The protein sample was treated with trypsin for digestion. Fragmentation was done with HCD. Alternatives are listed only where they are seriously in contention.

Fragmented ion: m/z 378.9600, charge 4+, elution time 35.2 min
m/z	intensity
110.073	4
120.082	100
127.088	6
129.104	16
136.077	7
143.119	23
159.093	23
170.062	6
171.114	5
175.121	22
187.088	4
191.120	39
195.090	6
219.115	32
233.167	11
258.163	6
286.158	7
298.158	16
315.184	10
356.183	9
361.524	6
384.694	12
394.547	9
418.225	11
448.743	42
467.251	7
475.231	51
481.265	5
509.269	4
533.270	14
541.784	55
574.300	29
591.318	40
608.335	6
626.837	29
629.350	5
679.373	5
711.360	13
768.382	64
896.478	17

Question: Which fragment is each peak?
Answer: 110.073: immonium H; 120.082: immonium F; 143.119: int AV-CO; 159.093: immonium W; 171.114: int AV; 175.121: y1; 191.120: int FA-CO; 195.090: int GH; 219.115: int FA; 233.167: a2; 258.163: int VW-CO; 286.158: int VW; 315.184: int WK; 356.183: y6++; 361.524: y9+++; 384.694: y7++; 394.547: y10+++; 418.225: y11+++; 448.743: y8++; 467.251: y12+++; 475.231: y4; 509.269: int WKGH; 533.270: y9-NH3++; 541.784: y9++; 574.300: y5; 591.318: y10++; 626.837: y11++; 711.360: y6; 768.382: y7; 896.478: y8

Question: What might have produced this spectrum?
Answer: IFAVWKGHVGQDR (prob. 0.99)